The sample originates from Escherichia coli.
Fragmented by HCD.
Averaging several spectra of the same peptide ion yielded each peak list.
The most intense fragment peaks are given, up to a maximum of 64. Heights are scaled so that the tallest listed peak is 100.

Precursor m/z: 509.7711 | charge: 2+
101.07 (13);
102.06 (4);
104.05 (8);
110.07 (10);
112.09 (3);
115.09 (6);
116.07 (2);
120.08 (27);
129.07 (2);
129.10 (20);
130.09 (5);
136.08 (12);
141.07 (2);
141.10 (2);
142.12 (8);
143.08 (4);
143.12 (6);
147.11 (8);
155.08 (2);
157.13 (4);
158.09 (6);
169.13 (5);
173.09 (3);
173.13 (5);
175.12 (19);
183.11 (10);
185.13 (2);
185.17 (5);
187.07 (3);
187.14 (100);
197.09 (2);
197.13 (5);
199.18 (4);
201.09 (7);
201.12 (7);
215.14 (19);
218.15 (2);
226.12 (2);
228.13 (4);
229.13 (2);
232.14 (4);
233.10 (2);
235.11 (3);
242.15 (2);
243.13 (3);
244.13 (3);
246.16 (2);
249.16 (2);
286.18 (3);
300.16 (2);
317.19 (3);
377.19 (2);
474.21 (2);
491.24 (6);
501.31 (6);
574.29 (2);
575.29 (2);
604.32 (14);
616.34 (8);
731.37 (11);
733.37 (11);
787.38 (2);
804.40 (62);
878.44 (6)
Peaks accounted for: y1 +R at 175.12 | y2 +A at 246.16 | y3 +M at 377.19 | y4 +N at 491.24 | y5 +L at 604.32 | y6 +E at 733.37 | y7 +A at 804.40 | b2 +TI at 215.14 | b3 +A at 286.18 | y1-NH3 at 158.09 | y2-NH3 at 229.13 | y4-NH3 at 474.21 | y7-NH3 at 787.38 | b2-H2O at 197.13 | a2 at 187.14 | IA-CO internal at 157.13 | AE-CO internal at 173.09 | IA internal at 185.13 | AE internal at 201.09 | LN internal at 228.13 | EL internal at 243.13 | imm(E) at 102.06 | imm(M) at 104.05 | imm(R-NH3) at 112.09
Possible identities:
- TIAELNMAR (secure, 99%)
Molecular formula: C42H75N13O14S; Explained intensity: 56%; Cleavages seen: 7 of 8; Residues whose order the peaks leave open: T1-I2